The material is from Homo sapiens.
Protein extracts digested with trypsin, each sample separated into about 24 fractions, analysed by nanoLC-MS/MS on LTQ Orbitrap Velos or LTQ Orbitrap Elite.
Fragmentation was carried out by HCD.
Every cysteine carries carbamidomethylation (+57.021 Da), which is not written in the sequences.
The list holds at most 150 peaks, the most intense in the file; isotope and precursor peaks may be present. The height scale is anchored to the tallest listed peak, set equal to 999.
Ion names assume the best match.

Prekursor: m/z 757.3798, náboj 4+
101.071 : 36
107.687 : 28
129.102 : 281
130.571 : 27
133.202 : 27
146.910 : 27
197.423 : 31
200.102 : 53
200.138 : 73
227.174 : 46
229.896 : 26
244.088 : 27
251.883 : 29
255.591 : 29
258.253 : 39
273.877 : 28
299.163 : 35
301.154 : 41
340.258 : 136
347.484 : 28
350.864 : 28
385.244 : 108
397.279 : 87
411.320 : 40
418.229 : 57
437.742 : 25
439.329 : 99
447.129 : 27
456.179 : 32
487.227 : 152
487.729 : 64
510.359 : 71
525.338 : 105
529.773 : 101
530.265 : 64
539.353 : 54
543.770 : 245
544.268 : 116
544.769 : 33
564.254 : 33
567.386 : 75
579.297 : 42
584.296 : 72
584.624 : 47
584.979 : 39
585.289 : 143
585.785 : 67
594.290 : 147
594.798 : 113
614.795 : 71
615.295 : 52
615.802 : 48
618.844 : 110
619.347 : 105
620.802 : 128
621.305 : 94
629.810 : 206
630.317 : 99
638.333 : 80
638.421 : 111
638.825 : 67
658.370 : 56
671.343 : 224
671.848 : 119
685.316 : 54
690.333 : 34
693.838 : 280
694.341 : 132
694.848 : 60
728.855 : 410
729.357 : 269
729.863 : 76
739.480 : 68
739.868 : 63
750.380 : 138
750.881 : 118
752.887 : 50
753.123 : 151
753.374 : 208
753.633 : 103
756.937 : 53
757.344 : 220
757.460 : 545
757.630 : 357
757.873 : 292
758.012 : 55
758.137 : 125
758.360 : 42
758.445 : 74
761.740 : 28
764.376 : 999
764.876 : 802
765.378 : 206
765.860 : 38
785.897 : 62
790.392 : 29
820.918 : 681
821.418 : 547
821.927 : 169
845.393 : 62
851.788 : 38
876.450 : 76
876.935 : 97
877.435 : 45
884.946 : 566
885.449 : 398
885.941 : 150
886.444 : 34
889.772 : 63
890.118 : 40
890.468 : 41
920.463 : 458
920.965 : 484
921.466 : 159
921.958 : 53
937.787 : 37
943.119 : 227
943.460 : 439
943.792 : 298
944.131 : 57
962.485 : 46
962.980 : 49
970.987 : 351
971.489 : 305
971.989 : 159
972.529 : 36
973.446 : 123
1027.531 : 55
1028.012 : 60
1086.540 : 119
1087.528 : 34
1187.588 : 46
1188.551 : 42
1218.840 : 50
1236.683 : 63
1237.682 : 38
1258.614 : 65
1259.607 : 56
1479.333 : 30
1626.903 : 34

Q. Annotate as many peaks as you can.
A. y12^2 614.795 | y13^2 671.343 | y14^2 728.855 | y15^2 764.376 | y16^2 820.918 | y17^2 884.946 | y18^2 920.463 | y20^2 1027.531 | y25^3 889.772 | y26^3 943.119 | b2 200.138 | b7 845.393 | b8 973.446 | b8^2 487.227 | b9 1086.540 | b9^2 543.770 | b10 1187.588 | b10^2 594.290 | b11 1258.614 | b11^2 629.810 | b12^2 693.838 | b13^2 750.380 | b14^2 785.897 | b18^2 970.987 | b10-H2O^2 585.289 | b11-H2O^2 620.802 | b12-NH3^2 685.316 | b18-NH3^2 962.485 | precursor-NH3^4 753.123 | int AQ 200.102 | imm Q 101.071 | b8^2 isotope 487.729 | b9^2 isotope 544.268 | b9^2 2nd isotope 544.769 | y12^2 isotope 615.295 | y12^2 2nd isotope 615.802 | b11-H2O^2 isotope 621.305 | b11^2 isotope 630.317 | y13^2 isotope 671.848 | b12^2 isotope 694.341 | b12^2 2nd isotope 694.848 | y14^2 isotope 729.357 | y14^2 2nd isotope 729.863 | b13^2 isotope 750.881 | precursor-NH3^4 isotope 753.374 | y15^2 isotope 764.876 | y15^2 2nd isotope 765.378 | y16^2 isotope 821.418 | y16^2 2nd isotope 821.927 | y17^2 isotope 885.449 | y18^2 isotope 920.965 | y18^2 2nd isotope 921.466 | y26^3 isotope 943.460 | y26^3 2nd isotope 943.792 | y26^3 3rd isotope 944.131 | b18-NH3^2 isotope 962.980 | b18^2 isotope 971.489 | b18^2 2nd isotope 971.989 | b11 isotope 1259.607

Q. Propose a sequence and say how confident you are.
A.
* AKCDRVDQLTAQLADLAARGEGESPQAR, very high

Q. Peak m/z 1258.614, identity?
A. Ion: b11. m/z: 1258.614. Corresponds to the first 11 residues (AKCDRVDQLTA), charge 1+.

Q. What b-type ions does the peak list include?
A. b2, b7, b8, b9, b10, b11, b12, b13, b14 and b18.

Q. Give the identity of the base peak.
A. At m/z 764.376 the ion is y15^2, which denotes the last 15 residues (ADLAARGEGESPQAR), charge 2+.